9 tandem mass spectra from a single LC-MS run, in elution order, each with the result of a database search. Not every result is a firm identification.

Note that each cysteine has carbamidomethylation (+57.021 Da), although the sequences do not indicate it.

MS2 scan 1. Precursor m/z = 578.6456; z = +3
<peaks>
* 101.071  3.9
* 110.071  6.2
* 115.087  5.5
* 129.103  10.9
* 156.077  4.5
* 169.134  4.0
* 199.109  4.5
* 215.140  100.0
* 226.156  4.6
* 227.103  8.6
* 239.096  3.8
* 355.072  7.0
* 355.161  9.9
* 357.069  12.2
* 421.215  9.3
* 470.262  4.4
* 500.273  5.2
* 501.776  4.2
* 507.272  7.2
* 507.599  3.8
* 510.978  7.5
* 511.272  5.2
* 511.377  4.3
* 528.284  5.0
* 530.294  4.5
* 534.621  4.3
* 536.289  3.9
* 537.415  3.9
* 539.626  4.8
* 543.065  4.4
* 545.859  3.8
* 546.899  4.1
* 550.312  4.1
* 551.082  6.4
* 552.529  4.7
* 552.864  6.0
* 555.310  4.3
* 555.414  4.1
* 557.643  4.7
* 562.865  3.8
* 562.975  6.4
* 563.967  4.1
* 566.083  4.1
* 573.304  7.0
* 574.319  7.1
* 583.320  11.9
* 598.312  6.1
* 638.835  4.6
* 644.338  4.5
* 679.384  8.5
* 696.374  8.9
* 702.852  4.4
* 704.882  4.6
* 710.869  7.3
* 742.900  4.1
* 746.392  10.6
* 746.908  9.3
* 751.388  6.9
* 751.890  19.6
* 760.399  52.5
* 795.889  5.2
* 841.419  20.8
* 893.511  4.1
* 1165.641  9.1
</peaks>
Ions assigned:
ion	m/z
imm. Q	101.071
int PE-28	199.109
y2	215.140
int PK	226.156
int PE	227.103
int PEQ	355.161
b7(2+)	421.215
b4-17	511.272
b4	528.284
b10-18(2+)	574.319
b10(2+)	583.320
int PKVPEQ	679.384
b12(2+)	696.374
b13-18(2+)	751.388
b13-17(2+)	751.890
b13(2+)	760.399
b7	841.419
y8	893.511
b10	1165.641
Possible identities:
* KRDQSPEPKVPEQPV [probable]
Precursor error: +2.4 ppm
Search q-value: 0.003
Protein: A-kinase anchor protein 3 (AKAP3, O75969)

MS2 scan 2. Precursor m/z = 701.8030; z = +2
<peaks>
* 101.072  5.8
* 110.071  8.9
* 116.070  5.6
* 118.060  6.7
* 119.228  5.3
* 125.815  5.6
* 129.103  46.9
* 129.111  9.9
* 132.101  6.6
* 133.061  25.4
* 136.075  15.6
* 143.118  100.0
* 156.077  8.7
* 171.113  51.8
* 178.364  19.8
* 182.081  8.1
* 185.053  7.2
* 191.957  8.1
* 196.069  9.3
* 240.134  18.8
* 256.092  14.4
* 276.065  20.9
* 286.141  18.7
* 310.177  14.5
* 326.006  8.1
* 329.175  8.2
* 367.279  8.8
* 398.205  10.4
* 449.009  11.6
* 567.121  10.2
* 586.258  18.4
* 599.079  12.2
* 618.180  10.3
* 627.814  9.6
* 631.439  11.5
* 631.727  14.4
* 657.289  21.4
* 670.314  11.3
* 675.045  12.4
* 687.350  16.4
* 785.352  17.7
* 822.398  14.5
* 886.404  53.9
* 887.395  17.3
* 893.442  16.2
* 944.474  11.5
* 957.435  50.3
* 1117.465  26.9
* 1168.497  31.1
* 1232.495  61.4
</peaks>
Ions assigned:
ion	m/z
imm. Q	101.072
imm. Y	136.075
a2	143.118
b2	171.113
y1	182.081
int DC	276.065
b3	286.141
y2	310.177
y4	586.258
y5	657.289
y6	785.352
y7-64	822.398
y7	886.404
y8-64	893.442
y8	957.435
y9	1117.465
y10-64	1168.497
y10	1232.495
Possible identities:
* AVDCATQAM[+15.9949]EKY [confident]
Precursor error: +0.7 ppm
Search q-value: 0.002
Protein: Dynein light chain 2, cytoplasmic (DYNLL2, Q96FJ2)

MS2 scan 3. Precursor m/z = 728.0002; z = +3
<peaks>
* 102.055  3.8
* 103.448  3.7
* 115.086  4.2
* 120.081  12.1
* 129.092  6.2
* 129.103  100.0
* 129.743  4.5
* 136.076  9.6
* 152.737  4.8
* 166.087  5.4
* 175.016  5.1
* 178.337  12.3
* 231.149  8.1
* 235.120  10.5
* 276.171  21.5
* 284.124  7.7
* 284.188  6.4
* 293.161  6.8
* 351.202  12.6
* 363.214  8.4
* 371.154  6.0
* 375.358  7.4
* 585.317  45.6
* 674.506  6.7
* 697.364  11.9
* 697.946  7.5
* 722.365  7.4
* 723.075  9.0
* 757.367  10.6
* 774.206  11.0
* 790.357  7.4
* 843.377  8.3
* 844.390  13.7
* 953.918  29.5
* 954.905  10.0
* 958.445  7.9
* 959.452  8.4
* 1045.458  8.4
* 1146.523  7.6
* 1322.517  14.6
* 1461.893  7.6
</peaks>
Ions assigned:
ion	m/z
imm. E	102.055
imm. F	120.081
y1	166.087
b2	276.171
int PGE	284.124
y5(2+)	293.161
y3	351.202
int PHK	363.214
int PGES	371.154
y5	585.317
y7	757.367
y8	844.390
y19(2+)	953.918
y9	958.445
y9 iso1	959.452
y10	1045.458
y11	1146.523
Possible identities:
* FKPGESFGGETSNSGDPHKGF [probable]
Precursor error: +1.1 ppm
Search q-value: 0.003
Protein: A-kinase anchor protein 3 (AKAP3, O75969)

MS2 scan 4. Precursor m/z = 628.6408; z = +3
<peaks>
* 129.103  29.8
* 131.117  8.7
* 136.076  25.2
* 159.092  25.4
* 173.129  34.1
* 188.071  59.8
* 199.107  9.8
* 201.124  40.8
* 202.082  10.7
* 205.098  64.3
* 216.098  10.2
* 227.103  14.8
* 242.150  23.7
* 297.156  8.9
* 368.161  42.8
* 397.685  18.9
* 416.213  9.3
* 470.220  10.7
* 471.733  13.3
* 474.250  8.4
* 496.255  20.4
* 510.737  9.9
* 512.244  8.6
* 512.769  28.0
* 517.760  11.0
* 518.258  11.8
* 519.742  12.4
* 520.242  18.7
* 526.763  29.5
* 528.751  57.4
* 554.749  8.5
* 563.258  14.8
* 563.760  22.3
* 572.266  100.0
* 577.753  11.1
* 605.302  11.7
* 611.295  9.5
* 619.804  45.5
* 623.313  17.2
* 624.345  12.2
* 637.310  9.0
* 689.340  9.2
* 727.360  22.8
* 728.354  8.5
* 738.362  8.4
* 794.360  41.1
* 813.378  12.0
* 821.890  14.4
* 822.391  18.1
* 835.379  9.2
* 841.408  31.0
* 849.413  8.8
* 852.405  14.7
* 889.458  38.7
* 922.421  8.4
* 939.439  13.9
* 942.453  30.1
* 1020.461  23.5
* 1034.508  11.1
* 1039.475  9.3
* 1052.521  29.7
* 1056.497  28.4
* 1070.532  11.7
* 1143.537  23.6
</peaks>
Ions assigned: nothing assigned
Possible identities: no confident match

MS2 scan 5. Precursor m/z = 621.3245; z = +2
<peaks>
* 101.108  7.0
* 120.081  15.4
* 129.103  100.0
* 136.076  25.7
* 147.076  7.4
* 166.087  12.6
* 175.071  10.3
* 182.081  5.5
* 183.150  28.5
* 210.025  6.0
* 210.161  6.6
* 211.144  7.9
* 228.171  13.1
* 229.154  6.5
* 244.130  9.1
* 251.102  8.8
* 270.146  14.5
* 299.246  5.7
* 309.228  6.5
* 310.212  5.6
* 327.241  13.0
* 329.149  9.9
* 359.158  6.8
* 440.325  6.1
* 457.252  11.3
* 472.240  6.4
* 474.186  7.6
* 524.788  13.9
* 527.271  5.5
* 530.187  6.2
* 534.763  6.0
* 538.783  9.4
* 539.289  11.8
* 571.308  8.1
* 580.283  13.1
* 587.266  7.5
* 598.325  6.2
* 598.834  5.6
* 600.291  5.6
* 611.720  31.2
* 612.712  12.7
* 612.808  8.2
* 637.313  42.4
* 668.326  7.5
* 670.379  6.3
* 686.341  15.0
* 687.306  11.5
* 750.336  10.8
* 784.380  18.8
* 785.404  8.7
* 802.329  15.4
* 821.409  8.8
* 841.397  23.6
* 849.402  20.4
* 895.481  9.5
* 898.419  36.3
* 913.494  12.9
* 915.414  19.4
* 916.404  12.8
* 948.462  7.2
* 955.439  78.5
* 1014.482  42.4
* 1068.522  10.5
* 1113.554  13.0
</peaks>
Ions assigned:
ion	m/z
a1	101.108
imm. F	120.081
imm. Y	136.076
y1	166.087
b2-18	210.161
b2-17	211.144
b2	228.171
a3	299.246
b3-18	309.228
b3-17	310.212
b3	327.241
y2	329.149
int DDK	359.158
b4	440.325
b8(2+)	457.252
int LDDK	472.240
int DDKD	474.186
b9(2+)	538.783
b9(2+) iso1	539.289
prec-17(2+)	612.808
b6	670.379
y5	687.306
y6	802.329
b8-18	895.481
b8	913.494
y7	915.414
y8	1014.482
y9	1113.554
Possible identities:
* KVVLDDKDYF [confident]
Precursor error: +0.4 ppm
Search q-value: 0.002
Protein: 10 kDa heat shock protein, mitochondrial (HSPE1, P61604)

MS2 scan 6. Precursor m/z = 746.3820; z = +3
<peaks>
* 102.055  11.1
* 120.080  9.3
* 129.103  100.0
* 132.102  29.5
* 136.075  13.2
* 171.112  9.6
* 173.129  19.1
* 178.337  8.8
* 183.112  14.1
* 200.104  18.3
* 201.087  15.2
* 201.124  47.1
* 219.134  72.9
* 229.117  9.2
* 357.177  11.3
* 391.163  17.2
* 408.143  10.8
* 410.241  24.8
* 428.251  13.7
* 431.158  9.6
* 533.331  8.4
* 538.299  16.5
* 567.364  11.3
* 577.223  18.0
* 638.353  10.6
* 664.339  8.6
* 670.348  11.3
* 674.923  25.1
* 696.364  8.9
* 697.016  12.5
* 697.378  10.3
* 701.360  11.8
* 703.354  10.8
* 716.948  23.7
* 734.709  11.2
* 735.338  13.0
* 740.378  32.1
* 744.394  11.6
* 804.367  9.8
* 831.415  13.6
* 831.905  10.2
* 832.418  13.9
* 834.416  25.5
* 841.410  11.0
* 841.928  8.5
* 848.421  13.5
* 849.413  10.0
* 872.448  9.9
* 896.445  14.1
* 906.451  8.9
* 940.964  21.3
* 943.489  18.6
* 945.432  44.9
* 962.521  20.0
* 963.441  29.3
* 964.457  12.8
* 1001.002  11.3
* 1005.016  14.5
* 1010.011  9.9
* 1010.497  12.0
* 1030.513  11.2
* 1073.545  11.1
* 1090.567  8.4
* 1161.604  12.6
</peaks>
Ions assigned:
ion	m/z
a1	102.055
y1	132.102
imm. Y	136.075
int AQ	200.104
int AE	201.087
a2	201.124
y2	219.134
b2	229.117
int YED	408.143
b4-18	410.241
b4	428.251
b5-18	538.299
y18(3+)	670.348
b6-18	701.360
prec-18(3+)	740.378
y15-18(2+)	832.418
y8	834.416
y15(2+)	841.410
b7	848.421
y16-18(2+)	896.445
y17(2+)	940.964
b8-18	945.432
y9	962.521
b8	963.441
b18-18(2+)	1001.002
y18(2+)	1005.016
b18(2+)	1010.011
y10-17	1073.545
y10	1090.567
y11	1161.604
Possible identities:
* EVKAQYEDIAQKSKAEAESL [confident]
Precursor error: +0.8 ppm
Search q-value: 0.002
Protein: Keratin, type II cytoskeletal 1 (KRT1, P04264)

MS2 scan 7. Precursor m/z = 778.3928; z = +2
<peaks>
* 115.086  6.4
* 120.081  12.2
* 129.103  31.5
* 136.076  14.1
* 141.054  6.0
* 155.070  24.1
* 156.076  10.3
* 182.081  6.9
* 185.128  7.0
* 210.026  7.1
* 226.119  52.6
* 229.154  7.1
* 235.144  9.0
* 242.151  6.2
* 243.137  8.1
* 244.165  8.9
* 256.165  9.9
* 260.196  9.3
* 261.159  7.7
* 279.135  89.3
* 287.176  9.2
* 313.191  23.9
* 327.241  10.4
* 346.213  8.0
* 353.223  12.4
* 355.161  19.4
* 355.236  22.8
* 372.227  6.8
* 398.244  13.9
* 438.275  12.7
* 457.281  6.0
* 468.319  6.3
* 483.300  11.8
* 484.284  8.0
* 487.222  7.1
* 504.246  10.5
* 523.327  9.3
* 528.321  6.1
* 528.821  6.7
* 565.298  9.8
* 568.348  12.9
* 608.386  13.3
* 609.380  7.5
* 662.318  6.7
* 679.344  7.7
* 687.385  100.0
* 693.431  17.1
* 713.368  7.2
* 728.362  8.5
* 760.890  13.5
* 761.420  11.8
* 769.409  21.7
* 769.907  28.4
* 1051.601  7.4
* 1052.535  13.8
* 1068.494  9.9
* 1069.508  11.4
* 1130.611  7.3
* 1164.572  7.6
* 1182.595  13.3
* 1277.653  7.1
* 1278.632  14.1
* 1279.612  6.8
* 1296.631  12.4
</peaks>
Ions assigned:
ion	m/z
imm. Y	136.076
y1	182.081
b2	226.119
y2	279.135
int PEQ	355.161
y4-17	487.222
y4	504.246
int PEQPL	565.298
b6-17	662.318
b6	679.344
int PEQPLY	728.362
b9	1052.535
b11	1277.653
Possible identities:
* QPVPEQPLYPQPY [likely]

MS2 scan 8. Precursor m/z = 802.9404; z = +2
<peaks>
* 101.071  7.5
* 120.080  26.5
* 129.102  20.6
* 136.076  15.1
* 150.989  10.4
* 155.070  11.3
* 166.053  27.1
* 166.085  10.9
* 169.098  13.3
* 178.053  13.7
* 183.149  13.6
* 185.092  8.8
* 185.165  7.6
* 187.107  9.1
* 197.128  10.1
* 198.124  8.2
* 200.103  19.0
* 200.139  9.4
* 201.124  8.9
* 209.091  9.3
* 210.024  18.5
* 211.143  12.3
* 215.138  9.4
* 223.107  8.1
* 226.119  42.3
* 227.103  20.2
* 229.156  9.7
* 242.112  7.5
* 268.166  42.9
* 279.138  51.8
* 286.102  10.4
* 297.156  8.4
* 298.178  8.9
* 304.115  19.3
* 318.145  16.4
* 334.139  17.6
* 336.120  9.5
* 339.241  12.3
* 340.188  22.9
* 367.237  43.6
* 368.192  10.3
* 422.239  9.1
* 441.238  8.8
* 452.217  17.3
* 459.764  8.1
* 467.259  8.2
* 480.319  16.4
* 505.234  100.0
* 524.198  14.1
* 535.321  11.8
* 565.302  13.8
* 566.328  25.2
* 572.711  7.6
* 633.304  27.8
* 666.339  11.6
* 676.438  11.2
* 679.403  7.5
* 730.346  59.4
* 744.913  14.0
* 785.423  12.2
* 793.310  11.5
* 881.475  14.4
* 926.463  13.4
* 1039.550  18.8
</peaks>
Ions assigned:
ion	m/z
imm. Q	101.071
y1	166.053
b2	200.103
y2-64	215.138
int PAV	268.166
y2	279.138
b3	297.156
int PEI	340.188
b4	368.192
int PVPQ	422.239
int PQPE	452.217
b5	467.259
int PAVVL	480.319
y4	505.234
b6	566.328
y5	633.304
b7	679.403
y6	730.346
y8	926.463
y9	1039.550
Possible identities:
* AQPAVVLPVPQPEIM[+15.9949] [confident]
Precursor error: +1.2 ppm
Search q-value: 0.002
Protein: Beta-casein (CSN2, P05814)

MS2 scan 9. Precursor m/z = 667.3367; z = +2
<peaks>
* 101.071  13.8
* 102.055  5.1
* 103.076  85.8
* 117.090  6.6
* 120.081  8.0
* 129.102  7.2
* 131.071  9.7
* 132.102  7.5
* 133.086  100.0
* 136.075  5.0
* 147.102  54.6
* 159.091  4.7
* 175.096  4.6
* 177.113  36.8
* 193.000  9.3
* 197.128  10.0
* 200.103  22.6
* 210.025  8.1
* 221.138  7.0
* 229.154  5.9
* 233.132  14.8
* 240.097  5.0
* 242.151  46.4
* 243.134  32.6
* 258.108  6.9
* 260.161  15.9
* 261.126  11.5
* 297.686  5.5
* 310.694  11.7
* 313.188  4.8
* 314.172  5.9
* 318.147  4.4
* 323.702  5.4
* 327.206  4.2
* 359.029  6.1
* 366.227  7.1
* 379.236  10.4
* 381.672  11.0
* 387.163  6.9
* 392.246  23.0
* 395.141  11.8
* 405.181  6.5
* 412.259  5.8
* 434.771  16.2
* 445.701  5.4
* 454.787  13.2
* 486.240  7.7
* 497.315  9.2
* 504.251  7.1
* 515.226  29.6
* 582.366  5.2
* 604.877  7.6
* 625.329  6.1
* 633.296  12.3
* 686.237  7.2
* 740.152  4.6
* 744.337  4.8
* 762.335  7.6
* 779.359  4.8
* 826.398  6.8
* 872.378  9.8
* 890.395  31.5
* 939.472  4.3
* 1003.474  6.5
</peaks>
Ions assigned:
ion	m/z
imm. Q	101.071
imm. E	102.055
y1	132.102
b2-64	197.128
a2	233.132
y2-18	242.151
y2-17	243.134
y2	260.161
b2	261.126
y3-18	313.188
y3-17	314.172
b3	318.147
b4-18	387.163
b4	405.181
b5-18	486.240
b5	504.251
b6	633.296
b7-18	744.337
b7	762.335
b8-64	826.398
b8-18	872.378
b8	890.395
b9	1003.474
Possible identities:
* M[+15.9949]IGSVEEQLAQL [confident]
Precursor error: -0.5 ppm
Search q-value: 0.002
Protein: Keratin, type I cytoskeletal 14 (KRT14, P02533)

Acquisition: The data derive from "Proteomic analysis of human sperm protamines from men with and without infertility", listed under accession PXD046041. Biological source: Homo sapiens. Recorded for this sample: material: sperm; extract: acid-extracted protamines, gel bands of protamine 1 and 2. Proteolysis was carried out with chymotrypsin. Instrument | Orbitrap Fusion Lumos.